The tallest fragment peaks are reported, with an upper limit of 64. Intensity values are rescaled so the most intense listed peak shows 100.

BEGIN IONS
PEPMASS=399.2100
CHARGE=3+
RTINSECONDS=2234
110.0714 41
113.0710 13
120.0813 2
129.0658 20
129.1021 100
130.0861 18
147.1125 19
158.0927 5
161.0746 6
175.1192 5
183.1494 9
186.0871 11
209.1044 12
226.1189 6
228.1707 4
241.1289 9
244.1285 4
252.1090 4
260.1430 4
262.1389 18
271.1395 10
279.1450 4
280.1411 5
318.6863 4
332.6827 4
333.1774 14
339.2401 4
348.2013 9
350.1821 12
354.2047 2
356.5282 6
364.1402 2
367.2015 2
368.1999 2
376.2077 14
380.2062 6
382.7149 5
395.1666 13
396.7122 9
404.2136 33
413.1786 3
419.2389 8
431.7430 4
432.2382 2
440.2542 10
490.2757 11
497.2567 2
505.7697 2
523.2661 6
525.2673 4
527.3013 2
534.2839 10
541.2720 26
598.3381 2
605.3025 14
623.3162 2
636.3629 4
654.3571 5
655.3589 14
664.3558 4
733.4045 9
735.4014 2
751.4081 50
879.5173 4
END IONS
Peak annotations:
ion	m/z
y1 +K	147.11
y2 +D	262.14
y3 +A	333.18
y4 +A	404.21
y5 +H	541.27
y5 2+	271.14
y6 +I	654.36
y7 +P	751.41
y7 2+	376.21
y8 2+ +K	440.25
y10 2+ +GM	534.28
y10 3+	356.53
y11 3+ +A	380.21
b2 +GA	129.07
b3 +G	186.09
b7	655.36
b8 2+ +H	396.71
b11 2+ +AAD	525.27
y1-H2O	129.10
y1-NH3	130.09
y2-H2O	244.13
y5-H2O	523.27
y7-H2O	733.40
y7-H2O 2+	367.20
y8-NH3 2+	431.74
y9-NH3 2+	497.26
a3	158.09
int. HA	209.10
int. MK	260.14
int. HAA	280.14
int. KPI	339.24
int. PIH	348.20
int. HAAD	395.17
int. PIHA	419.24
int. PIHAA	490.28
int. PIHAAD	605.30
Imm-H	110.07
Peptide call: GAGMKPIHAADK
Conf.: 0.90
Not ruled out: none found
Molecular formula: C51H86N16O15S | Calculated mass: 1194.6179 Da | Precursor error: -8.1 ppm | Bonds covered: 11 of 11 | Precursor neutral mass: 1194.608 Da | Residues whose order the peaks leave open: none

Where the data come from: The sample under study is from Homo sapiens. Fragmentation technique: HCD.